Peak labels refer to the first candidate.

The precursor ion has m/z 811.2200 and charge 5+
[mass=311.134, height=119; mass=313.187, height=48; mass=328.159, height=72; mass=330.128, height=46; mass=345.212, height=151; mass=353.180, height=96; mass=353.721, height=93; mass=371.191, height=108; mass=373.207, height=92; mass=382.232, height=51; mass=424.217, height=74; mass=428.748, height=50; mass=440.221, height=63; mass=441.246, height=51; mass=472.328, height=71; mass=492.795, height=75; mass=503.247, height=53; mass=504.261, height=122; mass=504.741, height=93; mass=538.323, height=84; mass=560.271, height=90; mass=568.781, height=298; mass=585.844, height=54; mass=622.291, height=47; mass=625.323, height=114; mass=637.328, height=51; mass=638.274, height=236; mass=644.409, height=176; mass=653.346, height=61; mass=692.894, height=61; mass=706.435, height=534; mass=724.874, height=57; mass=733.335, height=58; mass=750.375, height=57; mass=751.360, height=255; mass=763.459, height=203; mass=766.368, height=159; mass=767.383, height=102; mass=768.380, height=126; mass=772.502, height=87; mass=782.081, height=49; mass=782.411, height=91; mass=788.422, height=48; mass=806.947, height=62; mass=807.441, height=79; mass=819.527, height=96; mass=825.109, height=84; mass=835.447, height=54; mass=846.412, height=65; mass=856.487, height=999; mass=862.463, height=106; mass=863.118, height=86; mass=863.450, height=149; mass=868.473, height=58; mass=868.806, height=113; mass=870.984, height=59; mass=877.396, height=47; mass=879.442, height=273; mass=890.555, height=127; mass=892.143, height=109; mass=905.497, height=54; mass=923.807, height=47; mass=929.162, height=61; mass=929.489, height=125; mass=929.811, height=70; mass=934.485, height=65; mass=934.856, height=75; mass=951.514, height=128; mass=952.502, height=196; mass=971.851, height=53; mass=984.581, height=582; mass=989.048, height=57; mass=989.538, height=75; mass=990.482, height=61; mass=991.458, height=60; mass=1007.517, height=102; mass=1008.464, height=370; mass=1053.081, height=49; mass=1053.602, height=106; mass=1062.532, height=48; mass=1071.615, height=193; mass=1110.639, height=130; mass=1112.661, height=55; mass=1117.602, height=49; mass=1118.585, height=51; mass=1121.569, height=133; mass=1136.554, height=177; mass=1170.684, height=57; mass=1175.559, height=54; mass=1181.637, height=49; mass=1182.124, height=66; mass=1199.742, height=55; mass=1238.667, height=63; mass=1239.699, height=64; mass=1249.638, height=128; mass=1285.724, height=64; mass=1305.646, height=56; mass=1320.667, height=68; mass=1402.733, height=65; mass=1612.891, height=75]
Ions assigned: 644.409 [y6]; 856.487 [y8]; 428.748 [y8++]; 984.581 [y9]; 492.795 [y9++]; 1071.615 [y10]; 1170.684 [y11]; 585.844 [y11++]; 1285.724 [y12]; 692.894 [y13++]; 1612.891 [y15]; 806.947 [y15++]; 870.984 [y16++]; 989.048 [y18++]; 1053.081 [y19++]; 1117.602 [y20++]; 1182.124 [y21++]; 788.422 [y21+++]; 1238.667 [y22++]; 868.806 [y23+++]; 637.328 [b5]; 766.368 [b6]; 879.442 [b7]; 1007.517 [b8]; 504.261 [b8++]; 1136.554 [b9]; 568.781 [b9++]; 1249.638 [b10]; 625.323 [b10++]; 724.874 [b12++]; 1053.602 [y10-H2O]; 862.463 [y16-NH3++]; 990.482 [b8-NH3]; 560.271 [b9-NH3++]; 313.187 [internal LQA]; 328.159 [internal QAQ]; 330.128 [internal DVD]; 353.180 [internal EIQ-H2O]; 371.191 [internal EIQ]; 441.246 [internal LQAQ]; 807.441 [y15++ isotope]
Putative IDs:
  KLHEEEIQELQAQIQ[Deamidated]EQHVQIDVDVSKPDLTAALR, low
  KLHEEEIQELQAQIQEQHVQIDVDVSKPDLTAALR with an M+1 precursor, very low
  KLHEEEIQELQAQ[Deamidated]IQEQHVQIDVDVSKPDLTAALR, very low
  KLHEEEIQELQAQIQEQ[Deamidated]HVQIDVDVSKPDLTAALR, very low
Taxon: Homo sapiens | Observed mass: 4051.064 Da

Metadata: Sample from Homo sapiens. Proteins were subjected to digestion with trypsin. MS2 fragmentation method: HCD.